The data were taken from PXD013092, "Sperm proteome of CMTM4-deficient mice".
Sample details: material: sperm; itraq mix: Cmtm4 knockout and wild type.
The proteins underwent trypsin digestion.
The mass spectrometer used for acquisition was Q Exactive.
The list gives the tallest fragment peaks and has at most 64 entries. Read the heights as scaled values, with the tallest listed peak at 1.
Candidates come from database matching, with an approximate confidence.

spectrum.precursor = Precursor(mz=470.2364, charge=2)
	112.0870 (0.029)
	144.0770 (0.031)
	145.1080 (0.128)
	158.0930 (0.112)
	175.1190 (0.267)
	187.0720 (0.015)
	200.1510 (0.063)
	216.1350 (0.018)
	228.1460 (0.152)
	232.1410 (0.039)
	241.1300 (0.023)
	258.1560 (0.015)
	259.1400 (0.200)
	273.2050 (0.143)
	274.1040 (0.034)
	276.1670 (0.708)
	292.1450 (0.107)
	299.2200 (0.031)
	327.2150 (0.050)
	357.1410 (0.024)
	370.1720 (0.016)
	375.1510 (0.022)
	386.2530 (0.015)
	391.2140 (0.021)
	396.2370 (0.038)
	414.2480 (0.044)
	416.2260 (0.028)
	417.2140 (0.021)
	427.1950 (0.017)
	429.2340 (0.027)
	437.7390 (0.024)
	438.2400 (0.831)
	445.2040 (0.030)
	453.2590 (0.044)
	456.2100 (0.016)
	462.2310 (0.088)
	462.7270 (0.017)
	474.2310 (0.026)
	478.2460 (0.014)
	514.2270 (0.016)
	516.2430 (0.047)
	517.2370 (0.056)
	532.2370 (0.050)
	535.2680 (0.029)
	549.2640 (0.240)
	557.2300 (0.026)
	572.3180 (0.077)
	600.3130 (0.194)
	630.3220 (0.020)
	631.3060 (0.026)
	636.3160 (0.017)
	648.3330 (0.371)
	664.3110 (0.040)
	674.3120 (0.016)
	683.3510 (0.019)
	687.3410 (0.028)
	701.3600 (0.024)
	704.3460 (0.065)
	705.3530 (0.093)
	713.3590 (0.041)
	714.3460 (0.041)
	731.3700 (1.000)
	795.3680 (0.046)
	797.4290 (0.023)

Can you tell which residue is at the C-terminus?
Arginine (R).

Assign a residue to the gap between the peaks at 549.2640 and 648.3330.
The gap comes to 99.0690. The residue that fits is valine (V), residue mass 99.0684.

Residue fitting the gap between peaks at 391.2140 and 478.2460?
The separation is 87.0320, consistent with serine (S) at residue mass 87.0320.

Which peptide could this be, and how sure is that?
[iTRAQ4plex]-M[Oxidation]VSGETR (prob. 99%)

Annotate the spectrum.
immonium R-NH3 at 112.09; cleaved tag at 145.11; y(1)-NH3 at 158.09; y(1) at 175.12; y(2)-H2O at 258.16; y(2)-NH3 at 259.14; internal-SGE at 274.10; y(2) at 276.17; b(1) at 292.15; b(2)-CH4SO at 327.22; internal-SGET at 375.15; b(2) at 391.21; b(3)-CH4SO at 414.25; precursor-CH4SO++ at 438.24; y(4)-NH3 at 445.20; y(4) at 462.23; b(3) at 478.25; y(5)-NH3 at 532.24; b(4) at 535.27; y(5) at 549.26; b(5)-CH4SO at 600.31; y(6)-H2O at 630.32; y(6)-NH3 at 631.31; a(5) at 636.32; y(6) at 648.33; b(5) at 664.31; b(6)-CH4SO at 701.36

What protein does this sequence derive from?
L-lactate dehydrogenase C chain (Ldhc, P00342), residues 100 to 106.

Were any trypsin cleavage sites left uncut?
No missed cleavages.